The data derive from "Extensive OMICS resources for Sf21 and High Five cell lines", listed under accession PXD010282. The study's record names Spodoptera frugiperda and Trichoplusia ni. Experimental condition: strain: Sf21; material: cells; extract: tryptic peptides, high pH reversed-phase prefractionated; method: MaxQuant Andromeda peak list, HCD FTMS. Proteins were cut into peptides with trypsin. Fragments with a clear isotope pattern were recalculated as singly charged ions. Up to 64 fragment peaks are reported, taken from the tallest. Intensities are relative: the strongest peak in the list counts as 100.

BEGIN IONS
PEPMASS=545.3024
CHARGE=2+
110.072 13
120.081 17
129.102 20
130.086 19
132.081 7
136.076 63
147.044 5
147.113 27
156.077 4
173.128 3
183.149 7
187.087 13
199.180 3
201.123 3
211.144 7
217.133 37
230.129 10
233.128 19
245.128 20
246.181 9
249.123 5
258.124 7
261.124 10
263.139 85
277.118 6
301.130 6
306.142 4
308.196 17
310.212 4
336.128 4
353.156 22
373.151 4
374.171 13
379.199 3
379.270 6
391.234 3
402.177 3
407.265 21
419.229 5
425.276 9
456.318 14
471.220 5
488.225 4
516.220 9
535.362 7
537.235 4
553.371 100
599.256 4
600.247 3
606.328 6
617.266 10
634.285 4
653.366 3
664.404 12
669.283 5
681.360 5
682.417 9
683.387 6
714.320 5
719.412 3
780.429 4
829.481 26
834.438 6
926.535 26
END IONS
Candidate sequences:
* YPFEPPLVK, 0.99
Calculated monoisotopic mass: 1088.5906 Da
Intensity explained: 63%
Backbone bonds with an ion: 7 of 8
Precursor neutral mass: 1088.590 Da
Stretches of unproven order: P6-L7
Matched peaks: 120.081 imm. F, 129.102 y1-H2O, 130.086 y1-NH3, 136.076 imm. Y, 147.113 y1, 183.149 int. PL-CO, 211.144 int. PL, 217.133 int. PF-CO, 233.128 a2, 245.128 int. PF, 246.181 y2, 249.123 int. FE-CO, 261.124 b2, 277.118 int. FE, 308.196 int. PPL, 310.212 int. PLV, 374.171 int. PFE, 407.265 int. PPLV, 456.318 y4, 537.235 b4, 553.371 y5, 634.285 b5, 664.404 y6-H2O, 681.360 int. PFEPPL, 682.417 y6, 829.481 y7, 926.535 y8